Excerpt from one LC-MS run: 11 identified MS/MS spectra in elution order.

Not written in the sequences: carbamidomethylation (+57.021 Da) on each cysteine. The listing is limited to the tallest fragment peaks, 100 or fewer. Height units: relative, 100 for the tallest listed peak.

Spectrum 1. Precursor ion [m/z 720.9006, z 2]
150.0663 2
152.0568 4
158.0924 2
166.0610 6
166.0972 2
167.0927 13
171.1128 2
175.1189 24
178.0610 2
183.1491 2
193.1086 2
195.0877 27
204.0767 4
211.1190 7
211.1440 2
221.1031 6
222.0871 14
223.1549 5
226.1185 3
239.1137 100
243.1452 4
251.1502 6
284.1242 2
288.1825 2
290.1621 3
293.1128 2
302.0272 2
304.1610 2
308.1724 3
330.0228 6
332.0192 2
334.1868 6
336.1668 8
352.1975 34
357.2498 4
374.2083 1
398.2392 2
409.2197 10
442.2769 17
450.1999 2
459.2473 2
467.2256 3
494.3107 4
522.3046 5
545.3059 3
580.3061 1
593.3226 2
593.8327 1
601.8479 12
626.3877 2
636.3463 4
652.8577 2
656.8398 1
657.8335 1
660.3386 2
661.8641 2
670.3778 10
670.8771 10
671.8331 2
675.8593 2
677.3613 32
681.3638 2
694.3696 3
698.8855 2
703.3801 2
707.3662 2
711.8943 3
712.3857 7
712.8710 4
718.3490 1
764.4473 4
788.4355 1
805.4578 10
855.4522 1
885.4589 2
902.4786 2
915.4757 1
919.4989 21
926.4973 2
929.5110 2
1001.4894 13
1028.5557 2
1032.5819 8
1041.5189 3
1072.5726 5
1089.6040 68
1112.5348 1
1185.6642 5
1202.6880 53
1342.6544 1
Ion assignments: 239.1137 = b2, 1089.6040 = y9, 1202.6880 = y10, 352.1975 = b3, 677.3613 = y5, 175.1189 = y1, 919.4989 = y7, 601.8479 = y10²⁺, 805.4578 = y6, 670.8771 = y11²⁺+i, 670.3778 = y11²⁺, 409.2197 = b4, 1032.5819 = y8, 211.1190 = a2, 712.3857 = precursor-NH3²⁺, 251.1502 = HL internal, 334.1868 = b3-H2O, 221.1031 = b2-H2O, 522.3046 = b5, 1072.5726 = y9-NH3, 223.1549 = HL-CO internal, 1185.6642 = y10-NH3, 636.3463 = b6, 494.3107 = a5, 243.1452 = NK internal, 764.4473 = b7, 467.2256 = y3, 711.8943 = precursor-H2O²⁺, 308.1724 = HLG internal, 545.3059 = y9²⁺, 304.1610 = y2, 660.3386 = y5-NH3, 902.4786 = y7-NH3, 183.1491 = PI-CO internal, 398.2392 = LGLN internal, 211.1440 = PI internal, 450.1999 = y3-NH3, 158.0924 = y1-NH3, 171.1128 = LG internal, 661.8641 = y11-NH3²⁺, 293.1128 = YE internal, 788.4355 = y6-NH3, 374.2083 = b7-NH3²⁺, 580.3061 = y4
Leading candidate: THLGLNKPIYER [high, 99%]

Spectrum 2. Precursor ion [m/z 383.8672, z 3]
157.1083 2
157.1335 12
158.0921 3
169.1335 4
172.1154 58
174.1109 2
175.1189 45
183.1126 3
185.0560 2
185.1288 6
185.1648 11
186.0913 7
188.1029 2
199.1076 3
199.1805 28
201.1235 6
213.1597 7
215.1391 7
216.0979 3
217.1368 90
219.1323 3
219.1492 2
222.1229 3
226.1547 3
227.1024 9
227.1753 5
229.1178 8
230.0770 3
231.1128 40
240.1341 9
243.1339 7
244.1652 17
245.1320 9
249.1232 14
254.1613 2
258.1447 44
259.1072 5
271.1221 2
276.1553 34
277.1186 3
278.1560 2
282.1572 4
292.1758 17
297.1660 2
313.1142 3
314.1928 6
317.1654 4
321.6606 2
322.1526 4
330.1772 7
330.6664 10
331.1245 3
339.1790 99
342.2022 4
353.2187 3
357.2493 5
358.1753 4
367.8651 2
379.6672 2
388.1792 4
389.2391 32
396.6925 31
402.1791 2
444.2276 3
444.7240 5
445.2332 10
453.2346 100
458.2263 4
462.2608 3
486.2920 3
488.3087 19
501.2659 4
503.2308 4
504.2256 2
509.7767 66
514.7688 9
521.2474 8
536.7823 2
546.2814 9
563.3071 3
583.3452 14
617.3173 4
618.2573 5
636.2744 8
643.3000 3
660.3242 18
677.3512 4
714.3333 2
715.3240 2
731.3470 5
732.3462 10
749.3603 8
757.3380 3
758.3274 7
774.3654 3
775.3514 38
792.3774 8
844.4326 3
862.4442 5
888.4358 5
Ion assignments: 453.2346 = y7²⁺, 339.1790 = y5²⁺, 217.1368 = a2, 509.7767 = y8²⁺, 175.1189 = y1, 775.3514 = y6-NH3, 396.6925 = y6²⁺, 199.1805 = LI-CO internal, 660.3242 = y5-NH3, 445.2332 = y3-NH3, 330.6664 = y5-NH3²⁺, 245.1320 = b2, 546.2814 = y4-NH3, 229.1178 = ID internal, 792.3774 = y6, 330.1772 = y5-H2O²⁺, 201.1235 = ID-CO internal, 314.1928 = y2-NH3, 888.4358 = y7-NH3, 444.7240 = y7-NH3²⁺, 227.1753 = LI internal, 388.1792 = y6-NH3²⁺, 282.1572 = y4²⁺, 677.3512 = y5, 501.2659 = y8-NH3²⁺, 342.2022 = LID internal, 230.0770 = DN internal, 158.0921 = y1-NH3, 331.1245 = DNT internal, 462.2608 = y3, 563.3071 = y4, 313.1142 = DNT-H2O internal, 444.2276 = y7-H2O²⁺, 774.3654 = y6-H2O, 216.0979 = NT internal, 157.1083 = y1-H2O, 188.1029 = NT-CO internal
Leading candidate: MLIDNTMRR [high, 99%]

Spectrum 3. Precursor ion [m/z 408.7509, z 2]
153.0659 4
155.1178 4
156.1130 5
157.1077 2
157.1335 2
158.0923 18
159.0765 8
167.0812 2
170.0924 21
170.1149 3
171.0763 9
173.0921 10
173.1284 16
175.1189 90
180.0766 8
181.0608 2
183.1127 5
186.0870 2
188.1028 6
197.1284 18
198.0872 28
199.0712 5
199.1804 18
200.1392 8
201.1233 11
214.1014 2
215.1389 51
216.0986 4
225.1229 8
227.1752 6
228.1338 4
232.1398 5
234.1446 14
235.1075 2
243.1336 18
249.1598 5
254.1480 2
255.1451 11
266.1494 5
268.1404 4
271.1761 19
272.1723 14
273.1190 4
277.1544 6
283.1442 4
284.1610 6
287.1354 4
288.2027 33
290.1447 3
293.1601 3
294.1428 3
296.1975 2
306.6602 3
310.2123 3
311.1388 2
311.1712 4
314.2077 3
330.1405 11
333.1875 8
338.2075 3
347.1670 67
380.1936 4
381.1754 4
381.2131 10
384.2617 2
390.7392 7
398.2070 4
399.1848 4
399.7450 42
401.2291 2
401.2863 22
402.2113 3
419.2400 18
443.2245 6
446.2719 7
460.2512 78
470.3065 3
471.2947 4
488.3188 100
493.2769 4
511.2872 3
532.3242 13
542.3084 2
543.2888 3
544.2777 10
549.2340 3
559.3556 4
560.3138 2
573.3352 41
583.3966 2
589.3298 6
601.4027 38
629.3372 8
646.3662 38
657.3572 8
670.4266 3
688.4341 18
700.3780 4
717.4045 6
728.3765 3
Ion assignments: 488.3188 = y4, 175.1189 = y1, 399.7450 = precursor-H2O²⁺, 601.4027 = y5, 288.2027 = y2, 198.0872 = b2-H2O, 401.2863 = y3, 271.1761 = y2-NH3, 688.4341 = y6, 158.0923 = y1-NH3, 188.1028 = a2, 199.0712 = b2-NH3, 399.1848 = b4-NH3, 311.1712 = b3-H2O, 216.0986 = b2, 398.2070 = b4-H2O, 471.2947 = y4-NH3, 511.2872 = b5-H2O, 470.3065 = y4-H2O, 670.4266 = y6-H2O, 314.2077 = ISI internal, 296.1975 = ISI-H2O internal, 157.1077 = y1-H2O, 384.2617 = y3-NH3, 583.3966 = y5-H2O
Leading candidate: QSISIIR [high, 99%]
Likely interfering peptide: TANIFPR, charge 2, m/z 409.73; its peaks: 173.0921 = b2, 272.1723 = y2, 287.1354 = b3, 419.2400 = y3, 532.3242 = y4, 646.3662 = y5, 717.4045 = y6

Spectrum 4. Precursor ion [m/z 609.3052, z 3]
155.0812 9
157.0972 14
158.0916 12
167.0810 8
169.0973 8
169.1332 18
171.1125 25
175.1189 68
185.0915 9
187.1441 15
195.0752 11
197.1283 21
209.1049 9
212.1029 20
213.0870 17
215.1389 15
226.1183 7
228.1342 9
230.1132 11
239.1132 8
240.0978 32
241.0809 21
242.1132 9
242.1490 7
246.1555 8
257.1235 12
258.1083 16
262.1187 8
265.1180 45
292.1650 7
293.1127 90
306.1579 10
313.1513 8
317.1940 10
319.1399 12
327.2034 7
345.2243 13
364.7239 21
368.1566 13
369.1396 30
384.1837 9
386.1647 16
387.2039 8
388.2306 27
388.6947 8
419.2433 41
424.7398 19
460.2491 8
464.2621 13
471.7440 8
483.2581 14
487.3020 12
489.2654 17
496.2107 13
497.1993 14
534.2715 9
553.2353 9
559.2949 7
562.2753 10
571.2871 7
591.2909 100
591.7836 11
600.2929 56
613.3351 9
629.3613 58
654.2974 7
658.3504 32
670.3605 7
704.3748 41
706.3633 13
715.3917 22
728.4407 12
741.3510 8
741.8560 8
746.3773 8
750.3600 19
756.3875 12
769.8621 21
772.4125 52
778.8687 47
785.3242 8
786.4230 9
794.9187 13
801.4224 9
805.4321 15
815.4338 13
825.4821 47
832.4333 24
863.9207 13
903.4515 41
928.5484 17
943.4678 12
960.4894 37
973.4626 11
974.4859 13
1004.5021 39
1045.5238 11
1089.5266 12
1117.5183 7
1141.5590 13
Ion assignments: 175.1189 = y1, 772.4125 = y8, 778.8687 = y16²⁺, 903.4515 = y9, 1004.5021 = y10, 388.2306 = y4, 715.3917 = y7, 769.8621 = y16-H2O²⁺, 750.3600 = y15²⁺, 157.0972 = b2, 1141.5590 = y11, 863.9207 = y18²⁺, 487.3020 = y5, 158.0916 = y1-NH3, 562.2753 = y11-H2O²⁺, 317.1940 = y3, 228.1342 = GIG internal, 242.1132 = GPS internal, 741.8560 = y15-H2O²⁺+i, 246.1555 = y2, 741.3510 = y15-H2O²⁺, 571.2871 = y11²⁺, 327.2034 = b4, 242.1490 = VAA internal
Leading candidate: VGIGPSSSHTMGPMVAAAR [high, 99%]
Likely interfering peptide: QEQQIGDLMR, charge 2, m/z 609.30; its peaks: 258.1083 = b2, 306.1579 = y2, 386.1647 = b3, 419.2433 = y3, 534.2715 = y4, 591.2909 = y5, 704.3748 = y6, 832.4333 = y7, 960.4894 = y8

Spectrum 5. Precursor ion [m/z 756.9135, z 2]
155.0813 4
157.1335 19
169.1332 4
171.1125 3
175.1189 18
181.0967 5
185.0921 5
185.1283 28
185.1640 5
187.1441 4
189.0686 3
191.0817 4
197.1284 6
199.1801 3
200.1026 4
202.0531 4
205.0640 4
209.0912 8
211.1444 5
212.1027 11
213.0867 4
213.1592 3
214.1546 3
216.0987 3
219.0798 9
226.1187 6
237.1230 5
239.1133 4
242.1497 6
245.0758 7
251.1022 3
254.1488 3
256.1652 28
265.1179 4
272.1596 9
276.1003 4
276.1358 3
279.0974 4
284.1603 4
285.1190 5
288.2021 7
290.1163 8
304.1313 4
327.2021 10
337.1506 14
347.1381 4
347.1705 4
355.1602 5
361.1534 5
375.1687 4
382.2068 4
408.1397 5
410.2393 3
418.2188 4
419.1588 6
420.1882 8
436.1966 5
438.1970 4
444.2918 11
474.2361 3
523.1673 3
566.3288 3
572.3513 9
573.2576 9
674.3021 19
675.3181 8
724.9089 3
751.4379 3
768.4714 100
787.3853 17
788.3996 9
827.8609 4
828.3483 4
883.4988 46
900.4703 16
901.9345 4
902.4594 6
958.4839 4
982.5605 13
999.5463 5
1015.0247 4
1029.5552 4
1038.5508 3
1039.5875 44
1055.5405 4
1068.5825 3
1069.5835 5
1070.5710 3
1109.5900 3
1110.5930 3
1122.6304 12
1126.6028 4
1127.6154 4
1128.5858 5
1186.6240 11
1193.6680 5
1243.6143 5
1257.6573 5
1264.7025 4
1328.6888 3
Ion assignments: 768.4714 = y7, 883.4988 = y8, 1039.5875 = y10, 256.1652 = b3, 185.1283 = b2, 157.1335 = a2, 175.1189 = y1, 982.5605 = y9, 1122.6304 = y11-CH4SO, 444.2918 = y4, 1186.6240 = y11, 327.2021 = b4, 219.0798 = AM[+15.9949] internal, 572.3513 = y5, 290.1163 = AAM[+15.9949] internal, 288.2021 = y2, 419.1588 = M[+15.9949]GVD internal, 197.1284 = PV internal, 185.1640 = VL-CO internal, 185.0921 = DP-CO internal, 1193.6680 = y12-CH4SO, 1257.6573 = y12, 347.1381 = AAM[+15.9949]G internal, 304.1313 = M[+15.9949]GV internal, 169.1332 = PV-CO internal, 213.0867 = DP internal, 276.1003 = AM[+15.9949]G internal, 382.2068 = PVQG internal, 375.1687 = AM[+15.9949]GV internal, 1264.7025 = y13-CH4SO, 205.0640 = M[+15.9949]G internal, 410.2393 = b5-CH4SO, 751.4379 = y7-NH3, 724.9089 = precursor-CH4SO²⁺, 566.3288 = b7-CH4SO, 1328.6888 = y13, 474.2361 = b5, 213.1592 = VL internal
Leading candidate: ALAAM[+15.9949]GVDPVQGVLR [high, 99%]
Likely interfering peptide: EPQTYEDYDEVIITHTCR, charge 3, m/z 757.01; its peaks: 355.1602 = b3, 436.1966 = y3, 573.2576 = y4, 674.3021 = y5, 787.3853 = y6, 900.4703 = y7, 1128.5858 = y9, 1243.6143 = y10

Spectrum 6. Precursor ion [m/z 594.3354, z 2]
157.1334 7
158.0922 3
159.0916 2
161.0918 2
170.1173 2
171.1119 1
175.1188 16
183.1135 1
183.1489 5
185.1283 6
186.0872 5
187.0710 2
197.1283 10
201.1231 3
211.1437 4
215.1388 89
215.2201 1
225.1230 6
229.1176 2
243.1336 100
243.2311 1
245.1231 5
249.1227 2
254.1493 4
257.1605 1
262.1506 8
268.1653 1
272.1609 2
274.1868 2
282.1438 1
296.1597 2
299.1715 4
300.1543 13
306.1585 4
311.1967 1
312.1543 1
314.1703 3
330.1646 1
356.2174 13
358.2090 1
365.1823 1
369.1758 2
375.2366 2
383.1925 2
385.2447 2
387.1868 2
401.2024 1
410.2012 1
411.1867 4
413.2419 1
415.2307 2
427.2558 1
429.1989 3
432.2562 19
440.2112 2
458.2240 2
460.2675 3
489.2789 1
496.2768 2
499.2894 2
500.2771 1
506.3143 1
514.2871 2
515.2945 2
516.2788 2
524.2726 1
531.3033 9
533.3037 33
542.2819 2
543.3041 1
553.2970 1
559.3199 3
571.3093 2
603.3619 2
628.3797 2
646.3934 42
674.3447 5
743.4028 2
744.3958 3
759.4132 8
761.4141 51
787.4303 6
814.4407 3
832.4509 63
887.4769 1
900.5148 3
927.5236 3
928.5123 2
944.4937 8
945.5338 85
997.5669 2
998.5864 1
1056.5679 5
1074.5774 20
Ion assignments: 243.1336 = b2, 215.1388 = a2, 945.5338 = y9, 832.4509 = y8, 761.4141 = y7, 646.3934 = y6, 533.3037 = y5, 1074.5774 = y10, 432.2562 = y4, 175.1188 = y1, 356.2174 = b3, 300.1543 = LAD internal, 262.1506 = y2, 157.1334 = LA-CO internal, 185.1283 = LA internal, 225.1230 = b2-H2O, 1056.5679 = y10-H2O, 245.1231 = y2-NH3, 254.1493 = LTG-H2O internal, 927.5236 = y9-H2O, 158.0922 = y1-NH3, 201.1231 = IS internal, 814.4407 = y8-H2O, 314.1703 = ELA internal, 429.1989 = ELAD internal, 375.2366 = y3, 743.4028 = y7-H2O, 628.3797 = y6-H2O, 928.5123 = y9-NH3, 229.1176 = DL internal, 542.2819 = b5, 385.2447 = LTGI internal, 516.2788 = y5-NH3, 415.2307 = y4-NH3, 296.1597 = ELA-H2O internal, 515.2945 = y5-H2O, 272.1609 = LTG internal, 514.2871 = a5, 187.0710 = AD internal, 387.1868 = DLTG internal, 401.2024 = ADLT internal, 413.2419 = LADL internal, 171.1119 = GI internal, 524.2726 = b5-H2O, 358.2090 = y3-NH3, 427.2558 = b4, 312.1543 = DLT-H2O internal, 330.1646 = DLT internal, 183.1135 = IS-H2O internal
Leading candidate: IELADLTGISR [high, 99%]

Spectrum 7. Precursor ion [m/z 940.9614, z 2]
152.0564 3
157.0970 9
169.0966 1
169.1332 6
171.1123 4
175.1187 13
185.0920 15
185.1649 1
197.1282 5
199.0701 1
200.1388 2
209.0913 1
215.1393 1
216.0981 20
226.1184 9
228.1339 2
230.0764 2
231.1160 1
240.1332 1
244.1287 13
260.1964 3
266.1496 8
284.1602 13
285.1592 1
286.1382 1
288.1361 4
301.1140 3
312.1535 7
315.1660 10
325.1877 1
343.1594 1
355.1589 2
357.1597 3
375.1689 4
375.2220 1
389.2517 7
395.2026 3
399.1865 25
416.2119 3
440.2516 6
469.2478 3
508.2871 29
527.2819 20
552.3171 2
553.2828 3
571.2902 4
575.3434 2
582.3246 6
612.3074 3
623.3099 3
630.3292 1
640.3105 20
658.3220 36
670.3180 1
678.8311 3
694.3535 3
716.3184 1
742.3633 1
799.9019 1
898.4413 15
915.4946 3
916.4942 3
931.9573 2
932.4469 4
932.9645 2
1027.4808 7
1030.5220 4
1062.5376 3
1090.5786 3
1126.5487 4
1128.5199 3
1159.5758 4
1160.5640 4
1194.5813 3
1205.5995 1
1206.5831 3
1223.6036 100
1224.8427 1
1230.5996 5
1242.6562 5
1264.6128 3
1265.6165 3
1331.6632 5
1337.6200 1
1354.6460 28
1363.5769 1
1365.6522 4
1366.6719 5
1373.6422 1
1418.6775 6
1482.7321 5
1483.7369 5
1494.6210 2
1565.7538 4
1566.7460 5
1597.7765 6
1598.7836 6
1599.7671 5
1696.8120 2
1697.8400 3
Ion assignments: 1223.6036 = y11, 658.3220 = b6, 508.2871 = y4, 1354.6460 = y12, 399.1865 = b4, 527.2819 = b5, 640.3105 = b6-H2O, 185.0920 = b2, 898.4413 = y8, 244.1287 = DK internal, 175.1187 = y1, 284.1602 = b3, 157.0970 = a2, 266.1496 = b3-H2O, 1027.4808 = y9, 312.1535 = PVD internal, 1598.7836 = y14+i, 1597.7765 = y14, 169.1332 = PV-CO internal, 440.2516 = PVDK internal, 1483.7369 = y13+i, 197.1282 = PV internal, 1482.7321 = y13, 171.1123 = LG internal, 1126.5487 = y10, 375.1689 = DKM internal, 932.4469 = precursor-NH3²⁺, 571.2902 = PVDKM internal, 1206.5831 = y11-NH3, 694.3535 = y6, 623.3099 = y5, 612.3074 = y11²⁺, 395.2026 = y3, 931.9573 = precursor-H2O²⁺, 1337.6200 = y12-NH3, 1373.6422 = b13, 286.1382 = VEG internal, 630.3292 = a6, 1205.5995 = y11-H2O
Leading candidate: SPVDKMPVEGFADLGYR [high, 99%]

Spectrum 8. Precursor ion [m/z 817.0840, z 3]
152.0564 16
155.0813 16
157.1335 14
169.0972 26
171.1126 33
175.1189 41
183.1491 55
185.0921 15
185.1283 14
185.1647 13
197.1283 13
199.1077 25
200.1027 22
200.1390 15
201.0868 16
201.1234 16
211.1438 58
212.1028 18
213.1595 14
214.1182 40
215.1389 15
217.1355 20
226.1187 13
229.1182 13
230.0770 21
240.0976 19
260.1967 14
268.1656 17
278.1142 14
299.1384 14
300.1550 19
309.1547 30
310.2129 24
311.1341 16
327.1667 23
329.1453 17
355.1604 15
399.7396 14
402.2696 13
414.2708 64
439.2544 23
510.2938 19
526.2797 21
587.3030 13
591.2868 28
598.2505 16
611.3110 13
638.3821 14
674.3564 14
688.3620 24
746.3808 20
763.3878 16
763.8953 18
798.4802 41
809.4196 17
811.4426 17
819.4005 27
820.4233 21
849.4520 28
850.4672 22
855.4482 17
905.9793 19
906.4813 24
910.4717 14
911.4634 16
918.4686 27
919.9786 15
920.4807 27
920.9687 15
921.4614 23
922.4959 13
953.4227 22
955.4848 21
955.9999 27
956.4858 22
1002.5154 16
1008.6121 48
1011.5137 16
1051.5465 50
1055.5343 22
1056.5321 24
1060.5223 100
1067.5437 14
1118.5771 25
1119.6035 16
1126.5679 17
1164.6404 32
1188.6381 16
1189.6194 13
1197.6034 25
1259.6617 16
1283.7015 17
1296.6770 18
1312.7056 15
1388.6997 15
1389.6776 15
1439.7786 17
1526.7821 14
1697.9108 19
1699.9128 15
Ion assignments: 214.1182 = b2, 920.4807 = y18²⁺+i, 918.4686 = y9, 819.4005 = y8, 1197.6034 = y12, 1118.5771 = y22²⁺, 1056.5321 = y10+i, 688.3620 = y7, 906.4813 = b9-H2O, 1055.5343 = y10, 955.4848 = y19²⁺, 1296.6770 = y13, 763.8953 = y15²⁺+i, 1126.5679 = y11, 855.4482 = y17²⁺, 911.4634 = y18-NH3²⁺, 763.3878 = y15²⁺, 919.9786 = y18²⁺, 260.1967 = y2, 402.2696 = y4, 611.3110 = b6
Leading candidate: VNPTQAEALTQVAAHVMGNDAAIK [fairly high, 90%]
Likely interfering peptide: LGTTALKPGAEGADAIVPLVEAKPIMQPFGDR, charge 4, m/z 816.44; its peaks: 171.1126 = b2, 175.1189 = y1, 591.2868 = y5, 1060.5223 = y9, 1259.6617 = y11, 1388.6997 = y12, 1697.9108 = y15

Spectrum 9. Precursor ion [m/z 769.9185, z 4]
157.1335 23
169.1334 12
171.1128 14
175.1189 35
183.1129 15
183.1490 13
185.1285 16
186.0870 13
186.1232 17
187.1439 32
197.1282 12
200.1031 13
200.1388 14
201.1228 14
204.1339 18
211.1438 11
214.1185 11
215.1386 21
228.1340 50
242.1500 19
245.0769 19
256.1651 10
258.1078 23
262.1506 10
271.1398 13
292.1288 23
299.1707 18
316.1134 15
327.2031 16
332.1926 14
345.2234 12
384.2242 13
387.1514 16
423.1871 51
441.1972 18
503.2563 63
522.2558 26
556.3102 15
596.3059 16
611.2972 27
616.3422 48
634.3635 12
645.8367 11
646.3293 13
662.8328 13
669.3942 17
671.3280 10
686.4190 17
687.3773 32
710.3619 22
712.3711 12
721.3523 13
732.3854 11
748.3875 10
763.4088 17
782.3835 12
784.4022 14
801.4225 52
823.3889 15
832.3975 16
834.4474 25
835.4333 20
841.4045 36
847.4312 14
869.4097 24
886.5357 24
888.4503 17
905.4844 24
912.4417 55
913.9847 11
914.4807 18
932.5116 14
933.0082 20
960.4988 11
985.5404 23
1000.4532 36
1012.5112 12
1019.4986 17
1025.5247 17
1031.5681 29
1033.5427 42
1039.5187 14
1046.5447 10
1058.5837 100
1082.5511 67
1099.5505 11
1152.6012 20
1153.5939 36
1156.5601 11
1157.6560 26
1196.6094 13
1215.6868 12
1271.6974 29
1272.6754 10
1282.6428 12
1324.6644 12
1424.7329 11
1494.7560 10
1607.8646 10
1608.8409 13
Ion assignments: 503.2563 = y6, 801.4225 = y9, 616.3422 = y7, 1033.5427 = b11, 687.3773 = y8, 834.4474 = b9, 905.4844 = b10, 157.1335 = a2, 985.5404 = y11, 933.0082 = b18²⁺+i, 242.1500 = ALG internal, 204.1339 = y2, 299.1707 = QVA internal, 763.4088 = b8, 186.1232 = y2-H2O, 327.2031 = b4, 185.1285 = b2, 932.5116 = b18²⁺, 784.4022 = y9-NH3, 332.1926 = y4, 271.1398 = AAQ internal, 662.8328 = b13²⁺, 1196.6094 = b12, 186.0870 = GAG internal, 712.3711 = b14²⁺, 634.3635 = b7, 1324.6644 = b13, 1494.7560 = b15, 256.1651 = b3, 1607.8646 = b16
Leading candidate: AIAAHGLEAAQYQVALKQVEALNALGNGAGK [high, 99%]
Likely interfering peptide: AADEAGLAMVFTGMR, charge 2, m/z 770.36; its peaks: 175.1189 = y1, 258.1078 = b3, 387.1514 = b4, 611.2972 = y5, 710.3619 = y6, 841.4045 = y7, 912.4417 = y8, 1025.5247 = y9, 1082.5511 = y10

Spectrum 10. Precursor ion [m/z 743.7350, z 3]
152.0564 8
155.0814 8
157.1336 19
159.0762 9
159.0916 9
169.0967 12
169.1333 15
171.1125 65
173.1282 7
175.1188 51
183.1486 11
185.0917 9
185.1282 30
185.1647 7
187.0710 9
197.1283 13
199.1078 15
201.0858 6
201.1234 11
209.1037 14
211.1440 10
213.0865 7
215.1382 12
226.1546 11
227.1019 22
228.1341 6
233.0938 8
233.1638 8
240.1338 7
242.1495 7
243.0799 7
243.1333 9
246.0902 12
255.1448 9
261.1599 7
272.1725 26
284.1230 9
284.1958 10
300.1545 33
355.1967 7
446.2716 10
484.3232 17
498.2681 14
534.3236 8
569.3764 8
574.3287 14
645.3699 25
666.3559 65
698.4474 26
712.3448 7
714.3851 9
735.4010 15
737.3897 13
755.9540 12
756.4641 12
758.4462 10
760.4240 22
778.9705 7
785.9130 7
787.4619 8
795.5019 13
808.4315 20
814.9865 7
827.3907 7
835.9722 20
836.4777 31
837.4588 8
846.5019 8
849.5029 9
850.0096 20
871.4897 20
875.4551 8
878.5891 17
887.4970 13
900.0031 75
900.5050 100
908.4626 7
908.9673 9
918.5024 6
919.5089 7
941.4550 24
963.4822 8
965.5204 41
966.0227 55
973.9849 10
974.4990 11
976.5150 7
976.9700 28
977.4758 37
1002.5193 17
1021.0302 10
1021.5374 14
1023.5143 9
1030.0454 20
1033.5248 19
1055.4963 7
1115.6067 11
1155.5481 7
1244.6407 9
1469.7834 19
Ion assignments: 900.5050 = y16²⁺+i, 900.0031 = y16²⁺, 171.1125 = b2, 966.0227 = y17²⁺+i, 175.1188 = y1, 965.5204 = y17²⁺, 300.1545 = b3, 836.4777 = y14²⁺+i, 698.4474 = y12²⁺, 835.9722 = y14²⁺, 871.4897 = y15²⁺, 1030.0454 = y18²⁺, 878.5891 = y8, 1021.5374 = y18-NH3²⁺, 755.9540 = y13²⁺, 1021.0302 = y18-H2O²⁺, 569.3764 = y5
Leading candidate: GLEMGACDFITRPIVPAILR [high, 99%]

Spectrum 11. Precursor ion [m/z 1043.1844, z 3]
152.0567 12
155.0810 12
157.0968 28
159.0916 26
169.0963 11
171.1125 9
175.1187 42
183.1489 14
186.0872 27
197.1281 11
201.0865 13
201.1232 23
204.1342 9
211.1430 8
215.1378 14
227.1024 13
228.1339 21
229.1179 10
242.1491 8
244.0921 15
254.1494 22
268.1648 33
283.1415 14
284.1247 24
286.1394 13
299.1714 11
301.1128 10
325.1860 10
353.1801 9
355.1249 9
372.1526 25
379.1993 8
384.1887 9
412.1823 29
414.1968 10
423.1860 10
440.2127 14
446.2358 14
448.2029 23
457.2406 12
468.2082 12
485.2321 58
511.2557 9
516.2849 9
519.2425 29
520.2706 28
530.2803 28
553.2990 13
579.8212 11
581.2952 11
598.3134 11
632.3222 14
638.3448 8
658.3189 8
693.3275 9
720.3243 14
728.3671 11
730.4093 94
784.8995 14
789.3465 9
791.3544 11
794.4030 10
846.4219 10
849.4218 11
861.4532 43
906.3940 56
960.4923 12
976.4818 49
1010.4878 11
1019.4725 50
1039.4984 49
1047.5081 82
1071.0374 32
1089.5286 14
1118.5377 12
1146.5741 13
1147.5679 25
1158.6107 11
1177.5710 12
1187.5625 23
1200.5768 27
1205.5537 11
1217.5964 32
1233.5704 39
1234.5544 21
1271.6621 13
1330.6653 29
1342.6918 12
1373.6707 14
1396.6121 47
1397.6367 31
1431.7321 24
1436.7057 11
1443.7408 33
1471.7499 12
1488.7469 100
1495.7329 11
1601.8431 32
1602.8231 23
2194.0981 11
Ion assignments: 730.4093 = y7, 1047.5081 = y10, 976.4818 = y9, 861.4532 = y8, 1443.7408 = b15, 157.0968 = b2, 520.2706 = y5, 440.2127 = b5, 553.2990 = b6, 1146.5741 = y11, 286.1394 = b3
Leading candidate: GVEPGLLEQAHGGVVFFDEVADMPLGTQSK [fairly high, 90%]

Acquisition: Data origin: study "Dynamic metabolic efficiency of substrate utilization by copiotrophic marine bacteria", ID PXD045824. The study's record names Alteromonas macleodii and Ruegeria pomeroyi DSS-3. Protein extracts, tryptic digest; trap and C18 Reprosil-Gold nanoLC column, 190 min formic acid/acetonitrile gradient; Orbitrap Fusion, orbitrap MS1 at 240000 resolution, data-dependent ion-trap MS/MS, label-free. Recorded for this sample: strain: DSS-3; material: cells; medium: glucose + acetate. The peptides come from proteins digested with trypsin. These spectra were measured on Orbitrap Fusion.